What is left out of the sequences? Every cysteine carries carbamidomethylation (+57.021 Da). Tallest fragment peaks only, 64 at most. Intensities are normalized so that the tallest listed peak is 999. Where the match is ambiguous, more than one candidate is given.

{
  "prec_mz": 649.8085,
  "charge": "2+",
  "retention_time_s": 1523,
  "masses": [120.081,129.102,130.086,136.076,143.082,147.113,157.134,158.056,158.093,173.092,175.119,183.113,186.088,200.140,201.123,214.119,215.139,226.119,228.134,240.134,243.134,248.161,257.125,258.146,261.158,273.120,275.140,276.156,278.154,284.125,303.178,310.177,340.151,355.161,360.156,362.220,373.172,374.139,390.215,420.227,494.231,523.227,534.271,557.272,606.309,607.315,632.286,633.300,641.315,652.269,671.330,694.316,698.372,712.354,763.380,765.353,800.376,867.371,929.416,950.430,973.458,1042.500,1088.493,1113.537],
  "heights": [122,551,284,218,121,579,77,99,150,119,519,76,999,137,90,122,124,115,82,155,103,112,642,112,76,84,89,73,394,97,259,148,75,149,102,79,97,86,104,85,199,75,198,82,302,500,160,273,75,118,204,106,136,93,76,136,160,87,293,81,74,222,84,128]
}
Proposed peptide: (+43.01)-AAALEEHNAAMK
Conf.: 90%
Other possibilities: none in contention
Modified residues: carbamylation on the N-terminus
Explained intensity: 48%
Cleavages seen: 10 of 11
From protein: Hamartin (TSC1, Q92574)
Species: Homo sapiens
Fragment ions:
| m/z | ion |
|---|---|
| 129.102 | y1-H2O |
| 130.086 | y1-NH3 |
| 143.082 | AA internal |
| 147.113 | y1 |
| 158.093 | a2 |
| 186.088 | b2 |
| 215.139 | LE-CO internal |
| 243.134 | LE internal |
| 257.125 | b3 |
| 278.154 | y2 |
| 420.227 | y4 |
| 534.271 | y5 |
| 557.272 | y10²⁺ |
| 671.330 | y6 |
| 765.353 | b7 |
| 800.376 | y7 |
| 929.416 | y8 |
| 950.430 | b9 |
| 1042.500 | y9 |
| 1113.537 | y10 |

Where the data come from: This one is from Homo sapiens. The sample: clinical group: histologically normal; time: adult; material: monocytes; extract: basic reversed-phase peptide fractionation; method: basic reversed-phase fractionation, LTQ Orbitrap Elite; fraction: 14. The peptides come from proteins digested with trypsin. Fragmentation was done with HCD.